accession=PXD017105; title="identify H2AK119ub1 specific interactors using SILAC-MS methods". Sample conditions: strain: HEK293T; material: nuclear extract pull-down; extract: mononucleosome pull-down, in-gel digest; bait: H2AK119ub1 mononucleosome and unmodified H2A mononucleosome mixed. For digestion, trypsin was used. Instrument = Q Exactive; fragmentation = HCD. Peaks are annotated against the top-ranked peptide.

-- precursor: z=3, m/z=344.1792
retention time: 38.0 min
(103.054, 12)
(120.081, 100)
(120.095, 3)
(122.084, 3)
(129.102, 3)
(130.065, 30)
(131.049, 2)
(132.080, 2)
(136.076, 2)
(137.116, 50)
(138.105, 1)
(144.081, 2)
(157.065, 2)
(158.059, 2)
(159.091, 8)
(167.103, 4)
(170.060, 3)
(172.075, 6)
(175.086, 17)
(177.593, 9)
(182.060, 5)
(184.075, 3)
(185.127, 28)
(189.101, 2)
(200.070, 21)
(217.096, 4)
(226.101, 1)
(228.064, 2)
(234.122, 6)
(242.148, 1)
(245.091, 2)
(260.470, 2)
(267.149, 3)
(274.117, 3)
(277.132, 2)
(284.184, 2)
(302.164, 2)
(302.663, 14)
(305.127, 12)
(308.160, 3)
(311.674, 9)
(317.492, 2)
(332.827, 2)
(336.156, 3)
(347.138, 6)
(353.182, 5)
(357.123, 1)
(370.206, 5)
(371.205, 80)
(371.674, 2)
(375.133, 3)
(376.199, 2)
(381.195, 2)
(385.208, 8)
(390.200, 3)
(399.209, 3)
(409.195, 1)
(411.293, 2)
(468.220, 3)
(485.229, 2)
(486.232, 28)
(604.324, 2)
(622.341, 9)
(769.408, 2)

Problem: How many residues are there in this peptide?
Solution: Residue count: 7.

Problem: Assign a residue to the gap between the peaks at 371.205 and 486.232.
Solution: Difference 115.027, in line with aspartate (D) (residue mass 115.027).

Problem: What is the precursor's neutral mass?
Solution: 1029.516 Da [(m/z − 1.00728) × 3].

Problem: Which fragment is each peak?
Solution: y1 +R[+10.0083] 185.127, y2 +W 371.205, y3 +D 486.232, y4 +K[+8.0142] 622.341, y4^2 311.674, y5 +F 769.408, y5^2 385.208, y2-NH3^2 177.593, y3-H2O 468.220, y5-H2O^2 376.199, b2-NH3 245.091, a2 234.122, a3 381.195, int(FK[+8.0142]) 284.184, int(FK[+8.0142]D) 399.209, imm F 120.081, imm W 159.091

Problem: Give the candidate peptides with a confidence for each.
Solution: NFFK[+8.0142]DWR[+10.0083]
How sure: very high

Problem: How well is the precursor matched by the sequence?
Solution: Calculation gives m/z 344.1790, hence an error of +0.6 ppm.

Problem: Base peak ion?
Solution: For m/z 120.081, the assignment is imm F: the immonium ion of phenylalanine.

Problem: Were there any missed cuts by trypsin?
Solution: No, none.

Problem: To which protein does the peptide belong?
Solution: DNA topoisomerase 1 (TOP1, P11387), residues 277 to 283.